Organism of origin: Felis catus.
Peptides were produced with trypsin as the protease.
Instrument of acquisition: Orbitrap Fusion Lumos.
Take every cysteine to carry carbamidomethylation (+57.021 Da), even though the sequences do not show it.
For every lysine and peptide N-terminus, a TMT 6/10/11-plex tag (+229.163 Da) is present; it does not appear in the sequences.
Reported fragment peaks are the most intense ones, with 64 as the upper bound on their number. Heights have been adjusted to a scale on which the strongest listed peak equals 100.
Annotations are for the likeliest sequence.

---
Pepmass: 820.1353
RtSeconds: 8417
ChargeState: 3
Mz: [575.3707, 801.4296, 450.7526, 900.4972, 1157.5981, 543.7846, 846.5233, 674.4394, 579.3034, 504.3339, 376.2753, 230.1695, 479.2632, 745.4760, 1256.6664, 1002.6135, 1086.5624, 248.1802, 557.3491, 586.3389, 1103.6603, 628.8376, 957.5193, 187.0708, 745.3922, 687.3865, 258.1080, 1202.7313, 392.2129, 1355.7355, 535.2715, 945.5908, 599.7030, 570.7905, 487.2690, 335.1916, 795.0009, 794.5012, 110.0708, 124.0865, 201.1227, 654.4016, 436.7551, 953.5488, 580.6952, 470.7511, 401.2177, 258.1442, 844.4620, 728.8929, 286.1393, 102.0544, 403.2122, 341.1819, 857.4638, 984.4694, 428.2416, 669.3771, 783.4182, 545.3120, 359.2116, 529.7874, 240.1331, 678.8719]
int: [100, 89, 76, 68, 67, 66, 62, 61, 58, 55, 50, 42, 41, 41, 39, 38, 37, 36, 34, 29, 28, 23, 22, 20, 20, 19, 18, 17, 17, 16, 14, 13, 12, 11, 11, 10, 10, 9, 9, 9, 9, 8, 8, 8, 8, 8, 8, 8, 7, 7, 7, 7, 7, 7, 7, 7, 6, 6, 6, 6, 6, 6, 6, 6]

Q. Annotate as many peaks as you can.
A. 575.3707 is y3, 801.4296 is b5, 900.4972 is b6, 1157.5981 is b9, 846.5233 is y6, 674.4394 is y4, 504.3339 is y2, 376.2753 is y1, 230.1695 is tag ion, 745.4760 is y5, 1256.6664 is b10, 1002.6135 is y8, 1086.5624 is b8, 586.3389 is b3, 1103.6603 is y9, 957.5193 is b7, 187.0708 is internal-GE, 687.3865 is b4, 258.1080 is internal-GEA, 1202.7313 is y10, 1355.7355 is b11, 945.5908 is y7, 487.2690 is b2, 201.1227 is internal-VT, 258.1442 is internal-VTG, 286.1393 is internal-VGE, 102.0544 is Imm-E, 669.3771 is b4-18, 783.4182 is b5-18, 359.2116 is b1, 240.1331 is internal-VTG-18

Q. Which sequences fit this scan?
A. EQVTNVGEAVVTGVTAVAQK (confidence 99%)

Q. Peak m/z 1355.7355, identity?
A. m/z 1355.7355 is b11: the first 11 residues (EQVTNVGEAVV), charge 1+.

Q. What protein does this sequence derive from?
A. Alpha-synuclein (SNCA, A0ABI7Y1E3), residues 61 to 80.

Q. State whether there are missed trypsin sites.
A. Missed sites: 0.

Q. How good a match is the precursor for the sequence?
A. From the calculated m/z, 820.1354, an error of -0.2 ppm follows.